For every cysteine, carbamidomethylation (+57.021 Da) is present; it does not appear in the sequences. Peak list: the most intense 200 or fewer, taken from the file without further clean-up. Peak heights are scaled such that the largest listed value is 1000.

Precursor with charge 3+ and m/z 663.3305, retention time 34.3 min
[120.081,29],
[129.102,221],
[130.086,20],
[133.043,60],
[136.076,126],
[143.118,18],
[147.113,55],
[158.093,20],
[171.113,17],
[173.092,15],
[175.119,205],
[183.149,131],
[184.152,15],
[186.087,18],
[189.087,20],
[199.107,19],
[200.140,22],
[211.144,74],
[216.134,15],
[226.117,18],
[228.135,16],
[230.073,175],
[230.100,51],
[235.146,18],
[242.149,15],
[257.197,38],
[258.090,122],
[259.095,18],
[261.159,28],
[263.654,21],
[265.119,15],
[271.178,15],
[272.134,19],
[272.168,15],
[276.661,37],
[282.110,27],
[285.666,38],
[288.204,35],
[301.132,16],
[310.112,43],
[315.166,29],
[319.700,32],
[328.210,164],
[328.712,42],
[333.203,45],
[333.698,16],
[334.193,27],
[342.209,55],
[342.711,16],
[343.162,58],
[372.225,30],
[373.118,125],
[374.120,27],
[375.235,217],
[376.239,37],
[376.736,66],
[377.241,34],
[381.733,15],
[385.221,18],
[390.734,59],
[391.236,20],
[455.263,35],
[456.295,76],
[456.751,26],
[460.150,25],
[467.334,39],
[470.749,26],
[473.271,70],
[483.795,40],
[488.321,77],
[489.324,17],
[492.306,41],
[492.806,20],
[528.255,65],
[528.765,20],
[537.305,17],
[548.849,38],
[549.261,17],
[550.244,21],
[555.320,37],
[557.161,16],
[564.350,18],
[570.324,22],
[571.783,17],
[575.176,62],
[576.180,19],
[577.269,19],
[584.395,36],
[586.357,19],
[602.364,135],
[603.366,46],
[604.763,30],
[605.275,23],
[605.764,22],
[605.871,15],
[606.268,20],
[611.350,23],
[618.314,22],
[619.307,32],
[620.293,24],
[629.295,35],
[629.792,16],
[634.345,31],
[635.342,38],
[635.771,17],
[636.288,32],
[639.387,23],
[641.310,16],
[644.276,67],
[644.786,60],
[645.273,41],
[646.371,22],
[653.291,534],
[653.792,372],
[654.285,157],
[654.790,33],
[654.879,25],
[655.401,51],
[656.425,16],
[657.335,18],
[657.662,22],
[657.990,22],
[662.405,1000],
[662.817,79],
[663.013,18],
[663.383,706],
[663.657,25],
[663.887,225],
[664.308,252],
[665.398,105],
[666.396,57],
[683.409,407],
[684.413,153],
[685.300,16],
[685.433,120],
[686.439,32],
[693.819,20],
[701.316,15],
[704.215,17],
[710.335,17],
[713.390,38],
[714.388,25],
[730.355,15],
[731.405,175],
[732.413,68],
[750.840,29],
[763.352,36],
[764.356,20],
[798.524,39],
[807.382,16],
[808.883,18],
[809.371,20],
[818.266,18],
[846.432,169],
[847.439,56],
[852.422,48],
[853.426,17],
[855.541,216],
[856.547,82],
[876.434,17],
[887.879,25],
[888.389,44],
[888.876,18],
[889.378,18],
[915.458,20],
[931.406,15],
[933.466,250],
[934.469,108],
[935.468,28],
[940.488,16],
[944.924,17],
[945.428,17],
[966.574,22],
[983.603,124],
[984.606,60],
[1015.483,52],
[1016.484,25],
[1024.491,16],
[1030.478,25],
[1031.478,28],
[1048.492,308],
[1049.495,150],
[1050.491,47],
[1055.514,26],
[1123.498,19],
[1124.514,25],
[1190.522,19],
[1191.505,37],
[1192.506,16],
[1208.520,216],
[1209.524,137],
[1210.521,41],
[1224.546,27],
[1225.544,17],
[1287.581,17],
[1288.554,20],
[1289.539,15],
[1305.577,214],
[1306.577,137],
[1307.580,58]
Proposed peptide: KKDTPLPCDSDENISIR
Probability: 99%
Also possible: nothing close
Formula: C82H138N24O31S | Precursor mass error: +0.8 ppm | Matched intensity: 52% | Neutral mass: 1986.970 Da | Order taken from the database: none
Peak labels: b2^2 at 129.10 | imm. C(cam) at 133.04 | y1-NH3 at 158.09 | TP-CO internal at 171.11 | y1 at 175.12 | PL-CO internal at 183.15 | PL-CO internal M+1 at 184.15 | TP internal at 199.11 | PL internal at 211.14 | b4-H2O^2 at 228.14 | b2 at 257.20 | PC internal at 258.09 | PC internal M+1 at 259.10 | y2-NH3 at 271.18 | b5-H2O^2 at 276.66 | b5^2 at 285.67 | y2 at 288.20 | NIS internal at 315.17 | b6-H2O^2 at 333.20 | b6-NH3^2 at 333.70 | b6^2 at 342.21 | b6^2 M+1 at 342.71 | b3 at 372.23 | PCD internal at 373.12 | PCD internal M+1 at 374.12 | y3 at 375.24 | y3 M+1 at 376.24 | b7-H2O^2 at 381.73 | b7^2 at 390.73 | b7^2 M+1 at 391.24 | b4-H2O at 455.26 | PCDS internal at 460.15 | b8^2 at 470.75 | b4 at 473.27 | y4 at 488.32 | y4 M+1 at 489.32 | b5 at 570.32 | b10^2 at 571.78 | PCDSD internal at 575.18 | PCDSD internal M+1 at 576.18 | y5 at 602.36 | y5 M+1 at 603.37 | y10^2 at 604.76 | b11-H2O^2 at 620.29 | b11^2 at 629.30 | b11^2 M+1 at 629.79 | y11-NH3^2 at 644.79 | y11^2 at 653.29 | y11^2 M+1 at 653.79 | precursor-H2O^3 at 657.34 | b6-H2O at 665.40 | b6-H2O M+1 at 666.40 | b6 at 683.41 | b6 M+1 at 684.41 | b12-NH3^2 at 685.30 | b12^2 at 693.82 | y12-NH3^2 at 701.32 | PCDSDE internal at 704.22 | y6-H2O at 713.39 | y6-H2O M+1 at 714.39 | y6 at 731.41 | y6 M+1 at 732.41 | b13^2 at 750.84 | b14^2 at 807.38 | y14^2 at 808.88 | y7 at 846.43 | y7 M+1 at 847.44 | y8-H2O at 915.46 | y8 at 933.47 | y8 M+1 at 934.47 | y8 M+2 at 935.47 | b8 at 940.49 | y9-H2O at 1030.48 | y9-NH3 at 1031.48 | y9 at 1048.49 | y9 M+1 at 1049.50 | y9 M+2 at 1050.49 | b9 at 1055.51 | y10-H2O at 1190.52 | y10-NH3 at 1191.51 | y10-NH3 M+1 at 1192.51 | y10 at 1208.52 | y10 M+1 at 1209.52 | y10 M+2 at 1210.52 | y11-H2O at 1287.58 | y11-NH3 at 1288.55 | y11 at 1305.58 | y11 M+1 at 1306.58 | y11 M+2 at 1307.58

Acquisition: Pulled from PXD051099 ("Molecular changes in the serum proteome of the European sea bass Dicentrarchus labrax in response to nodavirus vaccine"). Sample organism: Dicentrarchus labrax. The study characterises the serum proteome of European sea bass by shotgun proteomics and compares serum from fish vaccinated against red-spotted grouper nervous necrosis nodavirus (RGNNV) with serum from unvaccinated fish. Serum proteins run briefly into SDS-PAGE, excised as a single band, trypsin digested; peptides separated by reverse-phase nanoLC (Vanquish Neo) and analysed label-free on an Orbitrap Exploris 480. The sample: material: blood serum. Proteolysis was carried out with trypsin. MS/MS acquired on Orbitrap Exploris 480.